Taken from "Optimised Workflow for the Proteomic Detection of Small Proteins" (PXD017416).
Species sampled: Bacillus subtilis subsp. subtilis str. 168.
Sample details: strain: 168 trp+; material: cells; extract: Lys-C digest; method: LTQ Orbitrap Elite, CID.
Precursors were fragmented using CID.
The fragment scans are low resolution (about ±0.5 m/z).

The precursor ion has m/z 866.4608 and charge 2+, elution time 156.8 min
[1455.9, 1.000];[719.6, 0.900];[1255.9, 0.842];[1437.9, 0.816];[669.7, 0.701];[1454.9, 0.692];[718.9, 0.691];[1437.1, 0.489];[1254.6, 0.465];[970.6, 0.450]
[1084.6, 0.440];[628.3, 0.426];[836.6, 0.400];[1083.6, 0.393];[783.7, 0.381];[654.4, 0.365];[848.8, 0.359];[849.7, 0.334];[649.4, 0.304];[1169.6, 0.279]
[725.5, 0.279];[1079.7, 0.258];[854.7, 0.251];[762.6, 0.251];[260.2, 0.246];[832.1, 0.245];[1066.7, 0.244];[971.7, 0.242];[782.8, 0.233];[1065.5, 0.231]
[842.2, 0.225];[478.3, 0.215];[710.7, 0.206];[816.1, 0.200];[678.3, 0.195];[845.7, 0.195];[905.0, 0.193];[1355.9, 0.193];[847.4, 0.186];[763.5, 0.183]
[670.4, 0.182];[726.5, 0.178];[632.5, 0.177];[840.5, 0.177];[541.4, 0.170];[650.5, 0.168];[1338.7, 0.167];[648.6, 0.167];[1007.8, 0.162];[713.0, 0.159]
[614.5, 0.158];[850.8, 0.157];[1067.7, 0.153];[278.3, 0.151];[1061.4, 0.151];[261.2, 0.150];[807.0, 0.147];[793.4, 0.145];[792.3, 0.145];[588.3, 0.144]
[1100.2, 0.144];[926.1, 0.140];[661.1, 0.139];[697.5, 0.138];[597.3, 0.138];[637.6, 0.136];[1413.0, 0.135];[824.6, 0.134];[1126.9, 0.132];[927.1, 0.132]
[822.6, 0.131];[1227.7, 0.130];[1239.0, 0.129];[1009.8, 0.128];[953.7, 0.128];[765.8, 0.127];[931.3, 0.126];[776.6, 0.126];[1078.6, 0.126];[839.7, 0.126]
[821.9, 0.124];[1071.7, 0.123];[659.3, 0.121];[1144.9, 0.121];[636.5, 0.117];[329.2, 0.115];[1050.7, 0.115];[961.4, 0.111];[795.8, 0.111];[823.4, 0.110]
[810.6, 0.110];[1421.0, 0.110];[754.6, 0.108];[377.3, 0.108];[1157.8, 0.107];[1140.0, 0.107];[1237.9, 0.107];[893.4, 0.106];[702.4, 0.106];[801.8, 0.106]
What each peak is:
* 278.3 = y2+ +QM
* 377.3 = y3+ +V
* 478.3 = y4+ +T
* 649.4 = y5+ +K[Carbamyl]
* 762.6 = y6+ +L
* 893.4 = y7+ +M
* 1078.6 = y9+ +AN
* 541.4 = b5+
* 654.4 = b6+ +I
* 725.5 = b7+ +A
* 839.7 = b8+ +N
* 970.6 = b9+ +M
* 1083.6 = b10+ +L
* 1254.6 = b11+ +K[Carbamyl]
* 1355.9 = b12+ +T
* 1454.9 = b13+ +V
* 260.2 = y2-H2O+
* 636.5 = b6-H2O+
* 1066.7 = b10-NH3+
* 1338.7 = b12-NH3+
* 650.5 = y5+ 13C
* 971.7 = b9+ 13C
* 1067.7 = b10-NH3+ 13C
Interpretation: ALIQDIANMLK[Carbamyl]TVQM
ID confidence: 90%
Modifications: carbamylation on K11; Molecular formula: C74H130N20O23S2; Precursor error: +0.7 ppm; Matched intensity: 25%; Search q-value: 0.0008; Protein: Uncharacterized protein YlbA (ylbA, O34743); Position in protein: 106-120; Protein's organism: Bacillus subtilis; Observed mass: 1730.907 Da; Residues whose order the peaks leave open: A1-D5, Q14-M15